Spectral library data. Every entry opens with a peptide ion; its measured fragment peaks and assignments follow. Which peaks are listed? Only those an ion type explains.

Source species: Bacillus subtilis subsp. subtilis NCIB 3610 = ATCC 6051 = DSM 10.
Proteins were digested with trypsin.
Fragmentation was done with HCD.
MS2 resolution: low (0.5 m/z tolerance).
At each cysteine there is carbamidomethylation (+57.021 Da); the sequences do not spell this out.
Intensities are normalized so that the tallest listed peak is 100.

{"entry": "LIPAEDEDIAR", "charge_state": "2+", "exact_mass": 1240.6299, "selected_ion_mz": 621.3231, "peak_mz": [227.2,229.1,359.2,377.2,474.2,508.4,603.2,718.2,847.3,848.4,918.3,919.3,1015.4,1016.4], "rel": [10,28,33,21,61,100,26,16,37,11,31,12,40,15], "ann": ["b2","y2-NH3","y3","b4-H2O","y4","y9++","y5","y6","y7","y7 M+1","y8","y8 M+1","y9","y9 M+1"]}
Probability correct: 0.99

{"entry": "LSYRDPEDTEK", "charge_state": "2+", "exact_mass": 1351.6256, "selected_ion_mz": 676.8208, "peak_mz": [258.1,276.2,377.2,474.1,492.2,503.2,520.2,620.2,635.3,636.4,668.0,700.2,718.2,719.3,833.2,861.3,862.3,976.4,977.5,1059.5,1077.4,1078.4], "rel": [31,28,48,12,22,6,10,10,100,14,42,6,58,13,12,21,8,76,26,12,20,8], "ann": ["y2-H2O","y2","y3","y4-H2O","y4","b4-NH3","b4","y10++","b5","b5 M+1","prec-H2O++","y6-H2O","y6","y6 M+1","y7","b7","b7 M+1","b8","b8 M+1","b9-H2O","b9","b9 M+1"]}
Probability correct: 0.99